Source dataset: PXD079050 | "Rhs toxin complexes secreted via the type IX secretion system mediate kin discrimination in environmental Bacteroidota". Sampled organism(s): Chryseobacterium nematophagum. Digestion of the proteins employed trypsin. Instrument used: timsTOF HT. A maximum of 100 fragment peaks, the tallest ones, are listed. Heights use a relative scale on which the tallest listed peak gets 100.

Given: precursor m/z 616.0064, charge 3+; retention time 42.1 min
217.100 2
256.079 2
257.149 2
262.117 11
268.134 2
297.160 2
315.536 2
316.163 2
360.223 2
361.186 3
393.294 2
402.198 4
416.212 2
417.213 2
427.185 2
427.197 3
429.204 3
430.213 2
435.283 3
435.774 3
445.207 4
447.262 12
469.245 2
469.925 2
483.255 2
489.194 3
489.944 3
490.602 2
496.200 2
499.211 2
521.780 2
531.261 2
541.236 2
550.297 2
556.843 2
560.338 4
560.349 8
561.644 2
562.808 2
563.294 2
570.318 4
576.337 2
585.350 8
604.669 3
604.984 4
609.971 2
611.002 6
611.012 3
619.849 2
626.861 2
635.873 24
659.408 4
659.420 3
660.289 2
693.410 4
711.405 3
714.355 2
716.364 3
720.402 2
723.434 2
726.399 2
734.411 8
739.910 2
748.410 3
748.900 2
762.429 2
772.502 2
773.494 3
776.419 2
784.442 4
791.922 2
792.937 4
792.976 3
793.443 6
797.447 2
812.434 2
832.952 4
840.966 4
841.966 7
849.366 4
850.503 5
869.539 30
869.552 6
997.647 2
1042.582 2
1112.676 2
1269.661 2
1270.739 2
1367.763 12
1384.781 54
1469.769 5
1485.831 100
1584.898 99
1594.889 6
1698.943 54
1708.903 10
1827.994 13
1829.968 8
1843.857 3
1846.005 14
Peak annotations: y(3) +NVK = 360.223; y(4) +S = 447.262; y(5) +L = 560.338; y(6) +V = 659.408; y(7) +L = 772.502; y(8) +P = 869.552; y(8)++ = 435.283; y(9) +K = 997.647; y(10) +D = 1112.676; y(10)++ = 556.843; y(11)++ +G = 585.350; y(12) +T = 1270.739; y(12)++ = 635.873; y(13) +N = 1384.781; y(14) +T = 1485.831; y(15) +V = 1584.898; y(15)++ = 792.937; y(16) +N = 1698.943; b(2) +FN = 262.117; b(3) +V = 361.186; b(8) = 849.366; y(11)-H2O++ = 576.337; y(12)-H2O++ = 626.861; y(13)-NH3 = 1367.763; y(14)-H2O++ = 734.411; y(15)-NH3++ = 784.442; y(16)-H2O++ = 840.966; b(4)-NH3 = 445.207; b(6)-NH3 = 660.289; b(12)-NH3 = 1269.661; b(14)-NH3 = 1469.769; b(15)-H2O++ = 791.922; p = 1846.005; int(TGDK) = 402.198; int(VTNT) = 416.212; y(15)++ iso1 = 793.443
Candidates, best first:
1) FNVTNTGDKPLVLSNVK	0.99
Calculated monoisotopic mass: 1844.9996 Da
Bonds covered: 14 of 16
Neutral mass: 1844.997 Da
Specificity: one end was not made by the enzyme
Order not shown by the fragments: N15-K17